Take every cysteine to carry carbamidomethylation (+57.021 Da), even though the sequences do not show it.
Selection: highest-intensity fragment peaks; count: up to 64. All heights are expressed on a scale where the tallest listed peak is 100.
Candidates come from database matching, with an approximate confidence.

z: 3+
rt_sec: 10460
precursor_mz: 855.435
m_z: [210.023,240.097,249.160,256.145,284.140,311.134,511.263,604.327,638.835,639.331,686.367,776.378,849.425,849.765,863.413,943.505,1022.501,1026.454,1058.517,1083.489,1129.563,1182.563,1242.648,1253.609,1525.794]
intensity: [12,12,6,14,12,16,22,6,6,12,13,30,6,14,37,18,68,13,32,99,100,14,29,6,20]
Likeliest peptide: QQAIYAHLNPWIADGSIHAVTMK
Certainty: favoured
Close rivals: QQAIYAHLNPWIAN[Deamidated]GSIHAVTMK - outside chance
Fragment matches, assuming the first:
* 1129.563 = y11
* 1022.501 = b9-17
* 1058.517 = y10
* 1242.648 = y12
* 511.263 = b9-18(2+)
* 1525.794 = y14
* 943.505 = y9
* 311.134 = b3-17
* 256.145 = int(PW-28)
* 849.765 = prec-17(3+)
* 686.367 = y6
* 284.140 = int(PW)
* 240.097 = b2-17
* 849.425 = prec-18(3+)

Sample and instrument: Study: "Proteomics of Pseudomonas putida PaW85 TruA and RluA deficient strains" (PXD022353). The origin of the sample is Pseudomonas putida KT2440. Conditions of this sample: strain: PaW85 (KT2440 isogenic); material: whole cells; genotype: wild type; medium: M9 glucose + casamino acids; time: mid-log phase. The digestion used trypsin. Instrument: LTQ Orbitrap XL.